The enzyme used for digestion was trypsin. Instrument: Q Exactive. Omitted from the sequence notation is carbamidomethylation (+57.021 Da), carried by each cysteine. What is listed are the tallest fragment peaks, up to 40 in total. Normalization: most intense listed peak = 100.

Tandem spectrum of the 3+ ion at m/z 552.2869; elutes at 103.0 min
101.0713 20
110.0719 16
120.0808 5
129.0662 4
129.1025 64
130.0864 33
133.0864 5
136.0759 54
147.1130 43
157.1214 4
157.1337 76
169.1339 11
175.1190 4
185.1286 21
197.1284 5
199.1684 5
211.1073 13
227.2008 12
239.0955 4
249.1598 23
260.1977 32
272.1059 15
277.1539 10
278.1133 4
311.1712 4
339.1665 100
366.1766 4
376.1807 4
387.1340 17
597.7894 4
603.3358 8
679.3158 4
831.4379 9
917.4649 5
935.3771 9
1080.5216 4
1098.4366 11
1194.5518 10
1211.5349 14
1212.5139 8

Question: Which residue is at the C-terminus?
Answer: The residue is lysine (K).

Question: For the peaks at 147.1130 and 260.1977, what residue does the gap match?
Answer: With a residue mass of 113.0841, leucine or isoleucine (L/I) matches the gap of 113.0847.

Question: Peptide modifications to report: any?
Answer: No, none.

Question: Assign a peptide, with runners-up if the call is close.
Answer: AILYNYQEREDIK - confident, 99%

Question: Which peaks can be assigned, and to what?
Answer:
a2+ 157.1337
y1-H2O+ 129.1025
immonium Y 136.0759
y1+ 147.1130
y1-NH3+ 130.0864
y2+ 260.1977
int LY-CO 249.1598
b2+ 185.1286
immonium Q 101.0713
y9+ 1194.5518
int LY 277.1539
y7+ 917.4649
y9++ 597.7894
y10++ 679.3158
int YN 278.1133
y8+ 1080.5216

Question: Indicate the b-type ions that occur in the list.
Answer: b2.

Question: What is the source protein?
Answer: Complement C3 (C3, A0A8C0NYP3), residues 899 to 911.

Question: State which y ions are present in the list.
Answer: y1, y2, y7, y8, y9 and y10.

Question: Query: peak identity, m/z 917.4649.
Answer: m/z 917.4649: y7+, the last 7 residues (QEREDIK), charge 1+.